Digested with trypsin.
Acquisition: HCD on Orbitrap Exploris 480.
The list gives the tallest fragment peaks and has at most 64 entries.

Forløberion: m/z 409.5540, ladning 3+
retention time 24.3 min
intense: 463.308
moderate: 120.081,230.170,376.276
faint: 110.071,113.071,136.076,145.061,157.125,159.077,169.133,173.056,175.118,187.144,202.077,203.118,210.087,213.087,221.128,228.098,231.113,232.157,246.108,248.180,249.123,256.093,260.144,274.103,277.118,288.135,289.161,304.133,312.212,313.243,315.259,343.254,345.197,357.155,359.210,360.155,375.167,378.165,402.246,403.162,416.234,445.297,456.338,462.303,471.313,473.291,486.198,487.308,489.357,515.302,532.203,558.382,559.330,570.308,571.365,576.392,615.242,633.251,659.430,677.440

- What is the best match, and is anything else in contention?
  1. DGTFETLSK(tmt) [high, 99%]

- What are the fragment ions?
  120.081 -> Imm-F, 145.061 -> a2, 159.077 -> internal-GT, 173.056 -> b2, 221.128 -> internal-TF-CO, 230.170 -> whole tag, 231.113 -> internal-TF-H2O, 232.157 -> y2 2+, 246.108 -> a3, 249.123 -> internal-TF, 256.093 -> b3-H2O, 274.103 -> b3, 277.118 -> internal-FE, 360.155 -> internal-TFE-H2O, 376.276 -> y1, 378.165 -> internal-TFE, 403.162 -> b4-H2O, 445.297 -> y2-H2O, 463.308 -> y2, 532.203 -> b5-H2O, 558.382 -> y3-H2O, 576.392 -> y3, 633.251 -> b6-H2O, 659.430 -> y4-H2O, 677.440 -> y4

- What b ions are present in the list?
  b2 and b3.

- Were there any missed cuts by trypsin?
  It has none.

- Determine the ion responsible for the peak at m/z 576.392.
  Ion y3 is the peak at m/z 576.392: the last 3 residues (LSK), charge 1+.

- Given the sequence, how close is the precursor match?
  From the calculated m/z, 409.5537, an error of +0.7 ppm follows.